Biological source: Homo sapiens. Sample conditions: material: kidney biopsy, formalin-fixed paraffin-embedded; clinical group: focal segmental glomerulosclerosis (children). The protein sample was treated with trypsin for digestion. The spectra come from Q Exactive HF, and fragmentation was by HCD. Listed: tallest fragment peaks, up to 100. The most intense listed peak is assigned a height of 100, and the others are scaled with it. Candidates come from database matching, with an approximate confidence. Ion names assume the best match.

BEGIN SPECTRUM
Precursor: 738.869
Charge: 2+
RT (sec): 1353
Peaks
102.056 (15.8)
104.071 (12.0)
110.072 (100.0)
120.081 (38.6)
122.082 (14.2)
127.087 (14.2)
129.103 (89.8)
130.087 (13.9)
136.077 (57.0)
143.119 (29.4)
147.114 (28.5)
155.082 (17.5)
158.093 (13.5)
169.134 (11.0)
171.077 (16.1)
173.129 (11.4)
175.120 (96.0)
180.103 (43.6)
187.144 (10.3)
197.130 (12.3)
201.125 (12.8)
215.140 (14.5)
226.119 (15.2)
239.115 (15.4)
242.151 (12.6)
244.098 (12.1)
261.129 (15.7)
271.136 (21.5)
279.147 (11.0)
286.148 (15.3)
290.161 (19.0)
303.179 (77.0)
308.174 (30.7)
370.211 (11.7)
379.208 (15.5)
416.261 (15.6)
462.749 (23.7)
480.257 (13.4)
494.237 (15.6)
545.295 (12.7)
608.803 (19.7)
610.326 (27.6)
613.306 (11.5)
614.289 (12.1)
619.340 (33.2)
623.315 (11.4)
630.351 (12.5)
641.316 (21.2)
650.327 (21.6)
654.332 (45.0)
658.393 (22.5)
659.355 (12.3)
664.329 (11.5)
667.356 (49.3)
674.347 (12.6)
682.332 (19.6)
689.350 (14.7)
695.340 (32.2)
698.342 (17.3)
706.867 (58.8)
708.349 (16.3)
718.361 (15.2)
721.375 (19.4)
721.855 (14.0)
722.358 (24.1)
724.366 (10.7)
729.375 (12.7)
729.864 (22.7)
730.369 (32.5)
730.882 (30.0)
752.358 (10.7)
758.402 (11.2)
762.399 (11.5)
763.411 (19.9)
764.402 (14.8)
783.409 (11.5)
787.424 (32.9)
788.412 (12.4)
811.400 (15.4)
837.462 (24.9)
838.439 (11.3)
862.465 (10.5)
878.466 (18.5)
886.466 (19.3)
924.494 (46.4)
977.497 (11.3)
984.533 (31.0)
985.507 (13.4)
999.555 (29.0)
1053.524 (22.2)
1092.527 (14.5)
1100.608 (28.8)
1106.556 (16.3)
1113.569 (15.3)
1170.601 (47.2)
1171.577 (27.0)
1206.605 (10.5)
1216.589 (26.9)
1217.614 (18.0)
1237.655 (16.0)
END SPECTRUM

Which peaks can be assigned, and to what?
| m/z | ion |
|---|---|
| 175.120 | y1 |
| 416.261 | y3 |
| 545.295 | y4 |
| 658.393 | y5 |
| 787.424 | y6 |
| 924.494 | y7 |
| 462.749 | y7++ |
| 1053.524 | y8 |
| 1216.589 | y9 |
| 608.803 | y9++ |
| 682.332 | y10++ |
| 261.129 | b2 |
| 158.093 | y1-NH3 |
| 197.130 | b2-CH4SO |
| 706.867 | p-CH4SO++ |
| 729.864 | p-H2O++ |
| 102.056 | imm E |
| 110.072 | imm H |
| 136.077 | imm Y |
| 730.369 | p-H2O++ 13C |

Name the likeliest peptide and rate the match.
* LM(ox)YEHELEQLR 99%

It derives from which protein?
Kinesin-like protein KIF13B (KIF13B, Q9NQT8), residues 631 to 641.

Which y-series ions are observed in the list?
y1, y3, y4, y5, y6, y7, y8, y9 and y10.

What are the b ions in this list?
b2.